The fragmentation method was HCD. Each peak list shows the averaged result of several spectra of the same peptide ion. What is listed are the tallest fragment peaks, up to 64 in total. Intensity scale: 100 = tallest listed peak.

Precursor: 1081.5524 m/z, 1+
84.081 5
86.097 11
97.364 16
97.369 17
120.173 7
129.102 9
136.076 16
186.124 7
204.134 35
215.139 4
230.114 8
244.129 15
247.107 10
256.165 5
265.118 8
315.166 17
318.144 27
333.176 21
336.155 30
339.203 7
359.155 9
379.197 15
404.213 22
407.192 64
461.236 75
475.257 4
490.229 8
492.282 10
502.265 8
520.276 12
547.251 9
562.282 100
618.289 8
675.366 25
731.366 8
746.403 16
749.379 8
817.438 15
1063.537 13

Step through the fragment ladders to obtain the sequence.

The precursor's neutral mass is 1080.545 Da, given m/z 1081.5524 and charge 1+.

y series | from C-terminus | start H2O + H+ (19.018):
y2 204.134: +185.116 = maybe G + K; order not shown
y3 333.176: +129.042 = E
y4 404.213: +71.037 = A
y5 461.236: +57.023 = G
y6 562.282: +101.046 = T
y7 675.366: +113.084 = L/I
y8 746.403: +71.037 = A
y9 817.438: +71.035 = A
Delta mass, final y ion to intact peptide (MH+): 264.11 = maybe T + Y; order not shown

b series, N-terminal residue first, counted from a proton (1.007):
b2 265.118: +264.111 = maybe T + Y; order not shown
b3 336.155: +71.037 = A
b4 407.192: +71.037 = A
b5 520.276: +113.084 = L/I
b(n) 749.379: +229.103 = maybe Q + T; order not shown
Remainder from the last b ion to MH+ minus water: 314.16 = maybe K + W; order not shown

The steps fix [264.111 Da]AALTGAE[185.116 Da], where a mass stands for residues that they leave open. Read L as L or I.

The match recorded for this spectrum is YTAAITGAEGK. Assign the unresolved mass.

YT accounts for the 264.111 gap (calc. 264.111).
GK accounts for the 185.116 gap (calc. 185.116).
Peptide mass: 1080.545 Da (calculated).

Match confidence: 0.99
Fragment annotation: 204.134 (y(2)), 333.176 (y(3)), 404.213 (y(4)), 461.236 (y(5)), 562.282 (y(6)), 675.366 (y(7)), 746.403 (y(8)), 817.438 (y(9)), 265.118 (b(2)), 336.155 (b(3)), 407.192 (b(4)), 520.276 (b(5)), 749.379 (b(8)), 129.102 (y(1)-18), 186.124 (y(2)-18), 315.166 (y(3)-18), 502.265 (b(5)-18), 731.366 (b(8)-18), 379.197 (a(4)), 492.282 (a(5)), 1063.537 (precursor-18), 215.139 (int(IT)), 230.114 (int(TGA)), 244.129 (int(TAA)), 256.165 (int(AAI)), 359.155 (int(TGAE)), 84.081 (K-17 immonium), 86.097 (L/I immonium), 136.076 (Y immonium)